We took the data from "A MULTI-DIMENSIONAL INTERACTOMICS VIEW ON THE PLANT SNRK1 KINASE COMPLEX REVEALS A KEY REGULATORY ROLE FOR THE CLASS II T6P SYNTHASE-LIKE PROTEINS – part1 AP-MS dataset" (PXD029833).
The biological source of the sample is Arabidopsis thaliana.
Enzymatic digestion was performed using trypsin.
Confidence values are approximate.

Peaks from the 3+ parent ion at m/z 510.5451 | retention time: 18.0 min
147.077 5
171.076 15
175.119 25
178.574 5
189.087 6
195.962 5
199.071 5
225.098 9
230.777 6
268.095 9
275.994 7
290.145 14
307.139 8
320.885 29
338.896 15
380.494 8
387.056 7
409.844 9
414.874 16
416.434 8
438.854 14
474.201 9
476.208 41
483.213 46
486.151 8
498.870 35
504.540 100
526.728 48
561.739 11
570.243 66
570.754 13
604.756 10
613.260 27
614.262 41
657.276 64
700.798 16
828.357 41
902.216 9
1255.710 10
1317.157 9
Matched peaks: 175.119 y1 | 290.145 y2 | 476.208 y4 | 307.139 y5++ | 828.357 y7 | 483.213 y8++ | 526.728 y9++ | 570.243 y10++ | 657.276 y12++ | 700.798 y13++ | 474.201 y8-H2O++ | 604.756 y11-H2O++ | 199.071 b2-H2O | 189.087 a2 | 504.540 precursor-H2O+++ | 225.098 internal SH
Call: ESSSSSHSQHGEDR [0.99]
Mods: none
Molecular formula: C57H88N22O28
Cleavages seen: 10 of 13
Residues whose order the peaks leave open: S8-Q9, G11-E12